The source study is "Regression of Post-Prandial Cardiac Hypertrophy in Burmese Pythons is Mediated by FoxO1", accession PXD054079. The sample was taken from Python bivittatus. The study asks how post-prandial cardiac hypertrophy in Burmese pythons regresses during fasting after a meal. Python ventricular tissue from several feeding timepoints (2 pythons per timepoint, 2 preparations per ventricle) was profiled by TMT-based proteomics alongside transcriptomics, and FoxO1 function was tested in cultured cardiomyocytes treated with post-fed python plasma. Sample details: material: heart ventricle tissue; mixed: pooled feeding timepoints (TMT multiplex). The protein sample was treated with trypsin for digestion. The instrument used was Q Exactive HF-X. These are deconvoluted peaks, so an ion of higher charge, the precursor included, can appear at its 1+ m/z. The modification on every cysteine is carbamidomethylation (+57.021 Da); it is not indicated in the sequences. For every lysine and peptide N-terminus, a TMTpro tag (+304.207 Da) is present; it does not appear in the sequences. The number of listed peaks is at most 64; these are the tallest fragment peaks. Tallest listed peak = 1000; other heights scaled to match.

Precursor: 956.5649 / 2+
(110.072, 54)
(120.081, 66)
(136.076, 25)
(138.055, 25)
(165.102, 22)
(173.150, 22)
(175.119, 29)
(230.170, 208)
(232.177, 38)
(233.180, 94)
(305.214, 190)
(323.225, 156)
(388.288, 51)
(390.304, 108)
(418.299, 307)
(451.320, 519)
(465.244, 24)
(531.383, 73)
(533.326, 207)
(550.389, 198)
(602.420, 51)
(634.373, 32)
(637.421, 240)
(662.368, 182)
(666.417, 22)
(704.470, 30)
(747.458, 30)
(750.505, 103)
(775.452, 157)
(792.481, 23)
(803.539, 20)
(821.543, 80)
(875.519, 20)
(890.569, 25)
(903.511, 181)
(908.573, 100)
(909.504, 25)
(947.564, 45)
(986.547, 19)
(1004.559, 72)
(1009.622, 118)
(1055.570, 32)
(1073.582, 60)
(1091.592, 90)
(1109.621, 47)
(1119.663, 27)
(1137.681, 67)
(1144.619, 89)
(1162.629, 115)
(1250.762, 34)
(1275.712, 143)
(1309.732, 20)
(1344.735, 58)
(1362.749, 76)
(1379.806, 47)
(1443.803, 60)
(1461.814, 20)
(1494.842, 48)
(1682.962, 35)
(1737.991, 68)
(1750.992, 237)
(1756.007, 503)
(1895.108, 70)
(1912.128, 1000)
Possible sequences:
1. LDELQTSALSVK [0.99]
Chemical formula: C72[13C]14H148N16[15N]4O27 | Calculated monoisotopic mass: 1911.1174 Da | Error: -1.1 ppm | Intensity explained: 70% | Bonds covered: 11 of 11 | Protein: Nucleoprotein TPR (TPR, A0A9F2WJ05) | Residues: 166-177
Matched peaks:
ion	m/z
y1	451.320
y2	550.389
y3	637.421
y4	750.505
y5	821.543
y6	908.573
y7	1009.622
y8	1137.681
y9	1250.762
y10	1379.806
y11	1494.842
b1	418.299
b2	533.326
b3	662.368
b4	775.452
b5	903.511
b6	1004.559
b7	1091.592
b8	1162.629
b9	1275.712
b10	1362.749
b11	1461.814
y5-H2O	803.539
y6-H2O	890.569
y8-H2O	1119.663
b6-H2O	986.547
b7-H2O	1073.582
b8-H2O	1144.619
b10-H2O	1344.735
b11-H2O	1443.803
a1	390.304
a3	634.373
a4	747.458
a5	875.519
parent-H2O++	947.564
parent	1912.128
whole tag	305.214